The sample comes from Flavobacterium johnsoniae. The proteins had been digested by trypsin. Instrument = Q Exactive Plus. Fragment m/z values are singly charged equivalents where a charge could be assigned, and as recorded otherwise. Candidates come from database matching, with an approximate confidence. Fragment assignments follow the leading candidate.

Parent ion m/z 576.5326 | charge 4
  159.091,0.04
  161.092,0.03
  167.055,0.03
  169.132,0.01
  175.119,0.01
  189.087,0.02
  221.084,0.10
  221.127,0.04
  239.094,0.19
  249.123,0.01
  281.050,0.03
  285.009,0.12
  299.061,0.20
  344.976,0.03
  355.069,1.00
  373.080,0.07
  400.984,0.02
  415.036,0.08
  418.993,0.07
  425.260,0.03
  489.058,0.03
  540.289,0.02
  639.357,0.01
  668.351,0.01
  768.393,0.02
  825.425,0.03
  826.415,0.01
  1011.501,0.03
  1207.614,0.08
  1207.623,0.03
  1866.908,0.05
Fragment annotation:
1866.908 → y15
159.091 → Imm-W
825.425 → y7
1207.623 → y10
425.260 → y3
161.092 → a2
1011.501 → y8
189.087 → b2
768.393 → y6
540.289 → y4
175.119 → y1
639.357 → y5
Leading candidate: TSTFDETWKPVWGEVDHIR
Probability: 0.90
Elemental formula: C105H151N27O32
Theoretical neutral mass: 2302.1018 Da
Error: -0.2 ppm
Share of listed intensity explained: 13%
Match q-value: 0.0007